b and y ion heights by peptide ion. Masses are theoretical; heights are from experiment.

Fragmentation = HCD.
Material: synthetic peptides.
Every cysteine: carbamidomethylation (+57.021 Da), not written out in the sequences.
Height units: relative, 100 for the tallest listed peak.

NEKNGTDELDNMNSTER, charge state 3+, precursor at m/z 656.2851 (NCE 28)
175.119	14 [y1]
244.093	20 [b2]
304.162	5 [y2]
380.167	4 [b7²⁺]
405.209	10 [y3]
426.187	5 [y7²⁺]
444.688	19 [b8²⁺]
483.701	4 [y8²⁺]
492.241	34 [y4]
540.243	5 [y9²⁺]
543.252	3 [b5]
558.744	12 [b10²⁺]
606.284	100 [y5]
615.765	12 [b11²⁺]
644.300	6 [b6]
681.286	6 [b12²⁺]
737.325	40 [y6]
741.312	5 [y13²⁺]
759.327	6 [b7]
832.347	4 [b15²⁺]
851.368	43 [y7]
862.381	17 [y15²⁺]
888.369	40 [b8]
966.395	59 [y8]
1079.479	5 [y9]
1116.480	11 [b10]

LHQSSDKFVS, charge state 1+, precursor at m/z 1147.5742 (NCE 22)
668.300	20 [b6]
796.395	33 [b7]
897.431	16 [y8]
943.463	35 [b8]
1042.532	100 [b9]

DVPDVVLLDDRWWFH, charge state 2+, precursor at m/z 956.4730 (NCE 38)
156.077	73 [y1]
215.103	10 [b2]
303.145	23 [y2]
312.155	100 [b3]
427.182	8 [b4]
489.224	6 [y3]
526.251	11 [b5]
625.319	4 [b6]
831.405	19 [y5]
849.425	4 [y13²⁺]
946.432	34 [y6]
1061.459	23 [y7]
1174.543	30 [y8]
1287.627	42 [y9]
1386.695	22 [y10]
1485.764	6 [y11]
1600.791	6 [y12]
1697.844	6 [y13]

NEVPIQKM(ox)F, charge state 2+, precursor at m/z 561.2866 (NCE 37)
166.086	2 [y1]
244.093	100 [b2]
313.122	12 [y2]
343.161	33 [b3]
390.210	8 [y6²⁺]
439.744	1 [y7²⁺]
441.217	22 [y3]
569.275	10 [y4]
682.359	4 [y5]
779.412	27 [y6]
878.480	3 [y7]

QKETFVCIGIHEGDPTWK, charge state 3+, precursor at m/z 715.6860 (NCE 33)
147.113	24 [y1]
257.161	2 [b2]
333.192	38 [y2]
386.203	9 [b3]
434.240	7 [y3]
485.225	15 [y8²⁺]
531.293	100 [y4]
541.767	2 [y9²⁺]
570.278	7 [y10²⁺]
634.320	2 [b5]
703.341	14 [y6]
706.835	12 [y12²⁺]
756.369	12 [y13²⁺]
829.903	8 [y14²⁺]
832.384	19 [y7]
880.427	7 [y15²⁺]
944.949	7 [y16²⁺]
969.442	25 [y8]
1082.526	6 [y9]
1139.548	22 [y10]
1252.632	8 [y11]
1412.663	6 [y12]

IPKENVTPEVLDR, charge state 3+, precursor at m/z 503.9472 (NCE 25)
175.119	4 [y1]
211.144	2 [b2]
290.146	2 [y2]
341.200	2 [b6²⁺]
364.701	63 [y6²⁺]
391.724	15 [b7²⁺]
403.230	7 [y3]
415.224	9 [y7²⁺]
440.250	1 [b8²⁺]
502.298	14 [y4]
504.772	3 [b9²⁺]
554.306	2 [b10²⁺]
582.325	2 [b5]
631.341	8 [y5]
650.349	3 [y11²⁺]
681.393	12 [b6]
698.875	25 [y12²⁺]
728.394	100 [y6]
782.441	21 [b7]
829.441	5 [y7]
1008.536	1 [b9]
1171.595	1 [y10]

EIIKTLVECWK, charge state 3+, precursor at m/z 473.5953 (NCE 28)
147.113	17 [y1]
243.134	12 [b2]
333.192	19 [y2]
493.223	30 [y3]
532.284	23 [y8²⁺]
588.826	14 [y9²⁺]
622.265	100 [y4]
935.466	26 [y7]

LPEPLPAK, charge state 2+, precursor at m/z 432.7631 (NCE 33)
147.113	61 [y1]
211.144	23 [b2]
218.150	13 [y2]
263.173	7 [y5²⁺]
315.203	87 [y3]
340.187	6 [b3]
376.221	78 [y7²⁺]
437.239	8 [b4]
525.340	100 [y5]
654.382	9 [y6]
751.435	29 [y7]

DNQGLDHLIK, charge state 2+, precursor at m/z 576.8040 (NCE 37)
147.113	100 [y1]
230.077	81 [b2]
260.197	46 [y2]
313.187	1 [y5²⁺]
358.136	12 [b3]
369.729	2 [y6²⁺]
373.281	24 [y3]
398.240	6 [y7²⁺]
415.157	14 [b4]
510.340	54 [y4]
528.241	3 [b5]
625.367	40 [y5]
643.268	3 [b6]
738.451	18 [y6]
780.327	20 [b7]
795.472	81 [y7]
893.411	13 [b8]
923.531	6 [y8]
1006.495	4 [b9]